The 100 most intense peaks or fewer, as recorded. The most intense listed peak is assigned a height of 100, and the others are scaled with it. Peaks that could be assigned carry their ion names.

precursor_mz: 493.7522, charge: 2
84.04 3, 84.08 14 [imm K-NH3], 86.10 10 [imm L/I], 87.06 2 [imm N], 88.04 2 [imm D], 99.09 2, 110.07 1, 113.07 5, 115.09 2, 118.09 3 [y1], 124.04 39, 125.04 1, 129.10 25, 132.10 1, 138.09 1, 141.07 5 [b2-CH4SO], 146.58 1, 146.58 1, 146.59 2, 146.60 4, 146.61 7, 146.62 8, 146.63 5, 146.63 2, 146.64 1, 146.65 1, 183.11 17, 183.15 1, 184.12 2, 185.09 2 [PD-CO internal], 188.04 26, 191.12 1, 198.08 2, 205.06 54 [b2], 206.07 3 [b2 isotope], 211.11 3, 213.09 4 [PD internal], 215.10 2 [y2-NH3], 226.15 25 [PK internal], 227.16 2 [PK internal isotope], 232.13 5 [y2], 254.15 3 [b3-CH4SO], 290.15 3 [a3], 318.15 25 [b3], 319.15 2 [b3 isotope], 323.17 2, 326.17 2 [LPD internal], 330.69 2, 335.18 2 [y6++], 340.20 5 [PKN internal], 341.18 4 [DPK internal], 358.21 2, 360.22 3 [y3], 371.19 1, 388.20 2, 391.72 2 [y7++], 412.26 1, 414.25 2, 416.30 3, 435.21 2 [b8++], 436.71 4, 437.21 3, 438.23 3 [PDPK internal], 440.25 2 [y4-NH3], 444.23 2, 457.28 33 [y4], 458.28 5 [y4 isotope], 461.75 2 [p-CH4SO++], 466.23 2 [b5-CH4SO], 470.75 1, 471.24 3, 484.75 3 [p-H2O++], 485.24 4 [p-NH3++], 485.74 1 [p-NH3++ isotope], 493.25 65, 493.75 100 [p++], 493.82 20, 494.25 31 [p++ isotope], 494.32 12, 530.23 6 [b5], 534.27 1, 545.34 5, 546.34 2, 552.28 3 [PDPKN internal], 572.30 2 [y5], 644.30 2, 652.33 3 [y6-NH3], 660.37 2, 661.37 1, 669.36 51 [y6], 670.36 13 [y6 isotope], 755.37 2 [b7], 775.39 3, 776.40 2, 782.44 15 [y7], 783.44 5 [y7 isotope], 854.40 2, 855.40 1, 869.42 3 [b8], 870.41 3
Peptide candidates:
  GM[+15.9949]LPDPKNV, 99%
Elemental formula: C42H71N11O14S
Monoisotopic mass: 985.4903 Da
Backbone bonds with an ion: 7 of 8
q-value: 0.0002
Organism: Homo sapiens

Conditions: The material is from Homo sapiens. Sample details: run type: fraction series; strain: SK-N-MC expressing HLA-A*02:01; material: cells; health: Ewing sarcoma; treatment: interferon gamma; dose: 100 IU/mL; time: 24 h; extract: HLA class I peptides (bb7.2 immunoprecipitation); fraction: 6. No enzymatic digestion preceded the measurement of these peptides. The spectra come from Orbitrap Fusion, and fragmentation was by HCD.